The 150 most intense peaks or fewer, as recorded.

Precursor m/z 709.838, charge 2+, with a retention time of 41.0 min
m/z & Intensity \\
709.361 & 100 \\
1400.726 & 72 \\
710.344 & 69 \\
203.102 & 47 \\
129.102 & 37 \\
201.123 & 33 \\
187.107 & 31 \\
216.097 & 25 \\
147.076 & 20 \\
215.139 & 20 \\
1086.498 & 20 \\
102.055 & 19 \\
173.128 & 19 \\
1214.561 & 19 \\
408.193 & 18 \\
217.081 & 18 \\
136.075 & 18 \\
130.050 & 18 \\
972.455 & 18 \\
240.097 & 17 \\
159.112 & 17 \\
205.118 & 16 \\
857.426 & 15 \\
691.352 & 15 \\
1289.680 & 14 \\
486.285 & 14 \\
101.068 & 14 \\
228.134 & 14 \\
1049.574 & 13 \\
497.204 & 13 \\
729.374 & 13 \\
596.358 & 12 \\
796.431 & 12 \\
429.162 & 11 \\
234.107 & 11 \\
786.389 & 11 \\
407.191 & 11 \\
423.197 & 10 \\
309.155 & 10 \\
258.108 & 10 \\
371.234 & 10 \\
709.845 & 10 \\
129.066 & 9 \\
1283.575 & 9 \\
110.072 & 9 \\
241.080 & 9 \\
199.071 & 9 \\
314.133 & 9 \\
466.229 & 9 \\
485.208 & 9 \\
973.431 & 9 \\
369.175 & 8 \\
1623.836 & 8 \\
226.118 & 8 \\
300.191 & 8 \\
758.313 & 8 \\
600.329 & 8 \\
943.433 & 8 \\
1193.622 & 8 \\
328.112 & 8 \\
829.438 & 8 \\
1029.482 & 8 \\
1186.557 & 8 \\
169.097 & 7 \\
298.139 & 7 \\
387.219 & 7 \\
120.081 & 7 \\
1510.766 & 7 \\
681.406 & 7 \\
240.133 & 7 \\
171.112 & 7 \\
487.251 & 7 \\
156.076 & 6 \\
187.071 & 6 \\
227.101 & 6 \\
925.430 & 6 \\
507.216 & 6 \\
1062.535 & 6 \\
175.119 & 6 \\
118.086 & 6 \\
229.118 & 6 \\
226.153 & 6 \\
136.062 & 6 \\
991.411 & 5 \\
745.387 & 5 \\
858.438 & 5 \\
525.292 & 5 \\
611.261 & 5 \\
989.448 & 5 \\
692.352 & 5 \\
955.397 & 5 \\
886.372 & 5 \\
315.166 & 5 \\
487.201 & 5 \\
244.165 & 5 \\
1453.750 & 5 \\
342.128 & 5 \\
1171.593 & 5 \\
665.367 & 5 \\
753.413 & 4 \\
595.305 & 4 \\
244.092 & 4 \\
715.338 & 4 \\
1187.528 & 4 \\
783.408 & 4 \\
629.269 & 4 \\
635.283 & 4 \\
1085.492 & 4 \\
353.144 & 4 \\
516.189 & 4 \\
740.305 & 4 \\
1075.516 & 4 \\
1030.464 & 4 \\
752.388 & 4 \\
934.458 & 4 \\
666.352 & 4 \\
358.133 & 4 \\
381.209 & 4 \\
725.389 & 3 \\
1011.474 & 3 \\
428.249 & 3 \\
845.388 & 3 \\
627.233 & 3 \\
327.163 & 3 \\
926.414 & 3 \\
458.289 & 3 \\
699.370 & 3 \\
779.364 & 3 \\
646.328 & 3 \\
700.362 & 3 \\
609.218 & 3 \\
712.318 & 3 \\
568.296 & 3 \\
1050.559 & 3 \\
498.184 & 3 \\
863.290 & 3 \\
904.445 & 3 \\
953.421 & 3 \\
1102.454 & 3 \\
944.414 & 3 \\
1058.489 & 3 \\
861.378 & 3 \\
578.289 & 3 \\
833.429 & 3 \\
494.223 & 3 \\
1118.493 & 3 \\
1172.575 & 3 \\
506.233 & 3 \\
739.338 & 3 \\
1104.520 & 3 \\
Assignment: RMVVNEGADGGQSV
Reliability: 99%
Modifications: none
Calculated mass: 1417.6620 Da
Share of listed intensity explained: 17%
Bond coverage: 11 of 13
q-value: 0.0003
Protein match: Adenosine 5'-monophosphoramidase HINT1 (Hint1, P70349)
Location: 95-108
Organism: Mus musculus
Precursor neutral mass: 1417.661 Da
Ions assigned: 118.086 [y1], 205.118 [y2], 387.219 [b3], 486.285 [b4], 600.329 [b5], 729.374 [b6], 786.389 [b7], 857.426 [b8], 972.455 [b9], 1029.482 [b10], 1086.498 [b11], 1214.561 [b12], 187.107 [y2-H2O], 315.166 [y3-H2O], 1011.474 [b10-H2O], 506.233 [b10-H2O(2+)], 1283.575 [b13-H2O], 458.289 [a4], 829.438 [a8], 1186.557 [a12], 102.055 [imm. E]

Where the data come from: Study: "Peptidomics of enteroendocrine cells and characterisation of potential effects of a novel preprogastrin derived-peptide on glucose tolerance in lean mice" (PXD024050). The sample is from Mus musculus. These peptides were analyzed without prior protease digestion. For these measurements the instrument was Q Exactive.